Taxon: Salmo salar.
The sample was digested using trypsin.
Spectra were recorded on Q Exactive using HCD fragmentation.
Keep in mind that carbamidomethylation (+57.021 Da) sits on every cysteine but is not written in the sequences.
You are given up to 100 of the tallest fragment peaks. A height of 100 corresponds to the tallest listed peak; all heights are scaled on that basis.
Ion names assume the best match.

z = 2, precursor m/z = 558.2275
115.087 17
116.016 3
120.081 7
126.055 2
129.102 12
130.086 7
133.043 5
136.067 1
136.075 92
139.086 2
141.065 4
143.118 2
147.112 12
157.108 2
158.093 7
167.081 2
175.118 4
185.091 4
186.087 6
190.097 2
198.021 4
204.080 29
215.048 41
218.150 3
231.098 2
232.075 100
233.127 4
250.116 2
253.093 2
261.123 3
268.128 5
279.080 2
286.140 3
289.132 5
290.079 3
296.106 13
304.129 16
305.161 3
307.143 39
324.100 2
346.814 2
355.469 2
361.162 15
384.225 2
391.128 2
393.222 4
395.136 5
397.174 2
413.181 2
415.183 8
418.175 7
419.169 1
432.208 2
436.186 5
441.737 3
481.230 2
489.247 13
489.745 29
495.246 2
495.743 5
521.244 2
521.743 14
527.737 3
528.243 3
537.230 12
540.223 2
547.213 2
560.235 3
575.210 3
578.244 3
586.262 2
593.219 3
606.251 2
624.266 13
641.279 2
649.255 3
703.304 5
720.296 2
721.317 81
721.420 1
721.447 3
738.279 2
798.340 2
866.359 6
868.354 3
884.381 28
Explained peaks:
- 147.112: y1 +K
- 307.143: y2 +C
- 436.186: y3 +E
- 537.230: y4 +T
- 624.266: y5 +S
- 721.317: y6 +P
- 361.162: y6²⁺
- 884.381: y7 +Y
- 232.075: b2 +AC
- 395.136: b3 +Y
- 129.102: y1-H2O
- 130.086: y1-NH3
- 289.132: y2-H2O
- 418.175: y3-H2O
- 606.251: y5-H2O
- 703.304: y6-H2O
- 204.080: a2
- 167.081: internal PS-H2O
- 185.091: internal PS
- 231.098: internal TE
- 233.127: internal YP-CO
- 261.123: internal YP
- 268.128: internal PST-H2O
- 286.140: internal PST
- 290.079: internal EC
- 296.106: internal CY-CO
- 324.100: internal CY
- 391.128: internal TEC
- 415.183: internal PSTE
- 575.210: internal PSTEC
- 133.043: imm C(cam)
- 136.075: imm Y
Plausible peptides:
  ACYPSTECK (almost certain)
Formula: C45H70N12O17S2; Theoretical neutral mass: 1114.4423 Da; Precursor mass error: -1.7 ppm; Matched intensity: 67%; Bonds covered: 7 of 8; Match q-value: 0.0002; From protein: Complement component C6 (CO6, C0H9G0); Observed mass: 1114.440 Da; Stretches of unproven order: A1-C2